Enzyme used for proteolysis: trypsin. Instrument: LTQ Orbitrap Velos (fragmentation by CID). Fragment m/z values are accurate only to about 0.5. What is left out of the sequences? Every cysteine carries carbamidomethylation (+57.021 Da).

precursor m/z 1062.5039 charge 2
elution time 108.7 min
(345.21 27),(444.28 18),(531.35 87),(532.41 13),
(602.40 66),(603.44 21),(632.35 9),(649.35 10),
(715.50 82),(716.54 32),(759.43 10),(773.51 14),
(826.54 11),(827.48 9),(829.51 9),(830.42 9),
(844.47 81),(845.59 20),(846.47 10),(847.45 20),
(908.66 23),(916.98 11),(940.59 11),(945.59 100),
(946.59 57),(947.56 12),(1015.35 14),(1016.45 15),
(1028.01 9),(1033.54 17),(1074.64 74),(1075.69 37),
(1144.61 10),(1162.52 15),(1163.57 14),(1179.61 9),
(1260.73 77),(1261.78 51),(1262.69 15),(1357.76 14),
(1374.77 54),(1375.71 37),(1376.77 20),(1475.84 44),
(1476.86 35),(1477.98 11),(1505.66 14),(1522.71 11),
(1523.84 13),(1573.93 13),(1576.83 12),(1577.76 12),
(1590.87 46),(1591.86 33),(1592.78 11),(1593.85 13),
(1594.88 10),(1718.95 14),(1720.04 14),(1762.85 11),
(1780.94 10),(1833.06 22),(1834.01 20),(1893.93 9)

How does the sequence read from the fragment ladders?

The precursor appears at m/z 1062.5039 with charge 2+; its neutral mass is 2122.993 Da.

y ladder as read from the C-terminus, with water plus a proton (19.018) as the base:
y 345.21: +326.19 = perhaps Y + Y
y 444.28: +99.07 = V
y 531.35: +87.07 = S
y 602.40: +71.05 = A
y 715.50: +113.10 = L/I
y 844.47: +128.97 = E
y 945.59: +101.12 = T
y 1074.64: +129.05 = E
y 1260.73: +186.09 = W
y 1374.77: +114.04 = N
y 1475.84: +101.07 = T
y 1590.87: +115.03 = D
y 1718.95: +128.08 = K/Q
y 1833.06: +114.11 = N
MH+ minus the last y ion: 290.94 = a gap, perhaps C(+57.02) + M, or K/Q + Y

b fragments, read from the N-terminus, starting with one proton (1.007):
b 649.35: +648.34 = a stretch of undetermined residues
b 1179.61: +530.26 = a stretch of undetermined residues
b 1522.71: +343.10 = a stretch of undetermined residues
b 1593.85: +71.14 = A

These steps get as far as <gap 290.94>N(K/Q)DTNWETELASV<gap 326.19>, leaving the gaps open. L = Leu or Ile.

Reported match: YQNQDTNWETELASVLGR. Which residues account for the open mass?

YQ accounts for the 290.94 gap (calc. 291.122).
LGR accounts for the 326.19 gap (calc. 326.207).
Peptide mass: 2122.992 Da (calculated).

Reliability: 0.99
Assigned peaks:
- y3, 345.21
- y4, 444.28
- y5, 531.35
- y5 13C, 532.41
- y6, 602.40
- y6 13C, 603.44
- b5-NH3, 632.35
- b5, 649.35
- y7, 715.50
- y7 13C, 716.54
- y8-H2O, 826.54
- y8, 844.47
- y8 13C, 845.59
- b7-NH3, 847.45
- y16^2, 916.98
- y9, 945.59
- y9 13C, 946.59
- b8-NH3, 1033.54
- y10, 1074.64
- y10 13C, 1075.69
- b9-NH3, 1162.52
- b9-NH3 13C, 1163.57
- b9, 1179.61
- y11, 1260.73
- y11 13C, 1261.78
- y12-NH3, 1357.76
- y12, 1374.77
- y12 13C, 1375.71
- y13, 1475.84
- y13 13C, 1476.86
- b12-NH3, 1505.66
- b12, 1522.71
- y14, 1590.87
- y14 13C, 1591.86
- b13, 1593.85
- b13 13C, 1594.88
- y15, 1718.95
- y15 13C, 1720.04
- b15-NH3, 1762.85
- y16, 1833.06
- y16 13C, 1834.01